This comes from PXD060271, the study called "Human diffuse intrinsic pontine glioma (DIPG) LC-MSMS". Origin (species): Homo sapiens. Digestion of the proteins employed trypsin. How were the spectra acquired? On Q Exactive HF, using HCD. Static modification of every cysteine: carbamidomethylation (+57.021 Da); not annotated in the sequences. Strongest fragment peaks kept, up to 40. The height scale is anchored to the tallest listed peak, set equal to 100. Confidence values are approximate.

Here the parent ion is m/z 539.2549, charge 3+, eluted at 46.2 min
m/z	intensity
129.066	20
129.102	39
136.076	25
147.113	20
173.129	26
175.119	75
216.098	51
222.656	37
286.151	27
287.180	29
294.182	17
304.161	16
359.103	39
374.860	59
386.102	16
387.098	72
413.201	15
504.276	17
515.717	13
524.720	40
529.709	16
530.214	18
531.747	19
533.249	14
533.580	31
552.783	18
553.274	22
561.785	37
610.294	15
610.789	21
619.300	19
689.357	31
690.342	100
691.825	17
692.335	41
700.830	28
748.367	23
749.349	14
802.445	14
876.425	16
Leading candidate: TNYN[Deamidated]DRYDEIRR
ID confidence: 0.99
Molecular formula: C67H102N22O25
Theoretical neutral mass: 1614.7386 Da
Bond coverage: 7 of 11
Order not shown by the fragments: T1-N2, R6-D8, I10-R11
Ion assignments:
- y(1), 175.119
- y(3)^2+, 222.656
- y(4)^2+, 287.180
- y(7)^2+, 504.276
- y(8)^2+, 561.785
- y(9)^2+, 619.300
- y(9)^3+, 413.201
- y(10)^2+, 700.830
- b(2), 216.098
- y(8)-H2O^2+, 552.783
- y(8)-NH3^2+, 553.274
- y(9)-H2O^2+, 610.294
- y(9)-NH3^2+, 610.789
- y(10)-H2O^2+, 691.825
- prec-H2O^3+, 533.249
- prec-NH3^3+, 533.580
- Imm-Y, 136.076